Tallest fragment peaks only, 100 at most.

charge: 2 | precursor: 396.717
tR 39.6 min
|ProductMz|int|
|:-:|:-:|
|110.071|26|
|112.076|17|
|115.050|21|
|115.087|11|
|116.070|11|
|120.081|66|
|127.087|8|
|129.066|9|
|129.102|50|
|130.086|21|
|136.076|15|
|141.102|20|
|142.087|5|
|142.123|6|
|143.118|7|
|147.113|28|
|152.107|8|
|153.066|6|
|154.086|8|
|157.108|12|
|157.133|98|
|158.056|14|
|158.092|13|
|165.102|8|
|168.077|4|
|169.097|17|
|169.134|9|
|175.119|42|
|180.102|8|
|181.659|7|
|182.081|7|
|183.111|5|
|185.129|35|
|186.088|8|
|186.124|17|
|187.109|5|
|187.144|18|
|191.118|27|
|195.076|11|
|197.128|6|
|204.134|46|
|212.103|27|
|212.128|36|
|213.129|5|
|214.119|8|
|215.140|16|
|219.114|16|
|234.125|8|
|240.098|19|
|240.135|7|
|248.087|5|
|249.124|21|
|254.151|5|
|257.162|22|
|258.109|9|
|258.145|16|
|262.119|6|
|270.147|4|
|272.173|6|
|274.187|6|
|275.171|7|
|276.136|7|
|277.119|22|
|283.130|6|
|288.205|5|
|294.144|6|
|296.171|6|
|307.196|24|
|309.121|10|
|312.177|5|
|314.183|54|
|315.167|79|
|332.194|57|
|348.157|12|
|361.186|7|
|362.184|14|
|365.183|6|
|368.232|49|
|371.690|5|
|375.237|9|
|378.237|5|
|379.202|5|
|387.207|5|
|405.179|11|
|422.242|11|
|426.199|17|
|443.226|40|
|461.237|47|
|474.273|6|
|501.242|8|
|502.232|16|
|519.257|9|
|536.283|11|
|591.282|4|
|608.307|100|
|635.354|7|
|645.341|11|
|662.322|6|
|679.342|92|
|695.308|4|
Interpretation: LAFEQGK (confident, 99%)
Theoretical neutral mass: 791.4178 Da | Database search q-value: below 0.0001
Interpreted peaks: 120.081 [F immonium], 129.102 [y1-H2O+], 130.086 [y1-NH3+], 147.113 [y1+], 157.133 [a2+], 158.092 [int(QG-CO)], 185.129 [b2+], 186.088 [int(QG)], 186.124 [y2-H2O+], 187.109 [y2-NH3+], 191.118 [int(AF-CO)], 204.134 [y2+], 219.114 [int(AF)], 240.098 [int(EQ-H2O)], 249.124 [int(FE-CO)], 258.109 [int(EQ)], 277.119 [int(FE)], 314.183 [b3-H2O+], 315.167 [y3-NH3+], 332.194 [b3+], 348.157 [int(AFE)], 405.179 [int(FEQ)], 443.226 [b4-H2O+], 461.237 [b4+], 591.282 [y5-NH3+], 608.307 [y5+], 679.342 [y6+]

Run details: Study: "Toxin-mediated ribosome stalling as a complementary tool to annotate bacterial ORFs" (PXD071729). Sample species: Mycobacterium tuberculosis H37Rv. Protein cleavage by trypsin. Acquisition was done on Orbitrap Eclipse.